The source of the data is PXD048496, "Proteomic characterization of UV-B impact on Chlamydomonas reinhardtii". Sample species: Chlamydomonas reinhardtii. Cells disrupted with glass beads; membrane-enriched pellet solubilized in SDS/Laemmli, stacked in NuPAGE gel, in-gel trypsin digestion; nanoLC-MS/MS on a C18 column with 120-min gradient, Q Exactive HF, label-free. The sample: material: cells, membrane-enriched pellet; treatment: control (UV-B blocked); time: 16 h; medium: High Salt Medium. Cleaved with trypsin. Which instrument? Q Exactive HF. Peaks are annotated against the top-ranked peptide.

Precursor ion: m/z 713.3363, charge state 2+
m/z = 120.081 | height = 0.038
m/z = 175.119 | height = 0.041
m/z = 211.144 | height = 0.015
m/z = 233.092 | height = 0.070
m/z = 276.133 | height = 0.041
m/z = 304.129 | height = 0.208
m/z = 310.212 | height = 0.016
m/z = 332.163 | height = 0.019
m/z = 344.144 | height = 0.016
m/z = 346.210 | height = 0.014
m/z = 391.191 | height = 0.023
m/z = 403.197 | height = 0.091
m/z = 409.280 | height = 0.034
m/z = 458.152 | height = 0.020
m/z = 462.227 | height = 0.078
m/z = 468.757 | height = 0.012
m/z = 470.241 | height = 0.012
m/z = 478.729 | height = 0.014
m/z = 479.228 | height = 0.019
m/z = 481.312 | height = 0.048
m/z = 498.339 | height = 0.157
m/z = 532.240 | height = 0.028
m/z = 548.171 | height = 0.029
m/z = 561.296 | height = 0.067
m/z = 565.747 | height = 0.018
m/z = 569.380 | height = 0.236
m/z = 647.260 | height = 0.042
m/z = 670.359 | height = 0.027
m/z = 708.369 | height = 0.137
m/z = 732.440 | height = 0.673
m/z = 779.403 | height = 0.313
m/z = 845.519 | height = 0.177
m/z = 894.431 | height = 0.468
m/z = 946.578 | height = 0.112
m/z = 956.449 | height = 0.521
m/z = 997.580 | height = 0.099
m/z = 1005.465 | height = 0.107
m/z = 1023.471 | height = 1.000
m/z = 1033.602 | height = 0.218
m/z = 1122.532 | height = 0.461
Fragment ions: y1 = 175.119, y3 = 391.191, y4 = 462.227, y5 = 561.296, y6 = 708.369, y7 = 779.403, y8 = 894.431, y9 = 1023.471, y10 = 1122.532, b2 = 233.092, b3 = 304.129, b4 = 403.197, b5 = 532.240, b6 = 647.260, y9-H2O = 1005.465, a3 = 276.133, int(VED) = 344.144, immonium F = 120.081
Call: [+27.9949]-FGAVEDAFVATDR
P(correct): 85%
Runners-up: none of these, 15%
Modifications: formylation on the N-terminus
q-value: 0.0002
Organism: Chlamydomonas reinhardtii
Neutral mass: 1424.658 Da
Order not shown by the fragments: F1-G2, T11-D12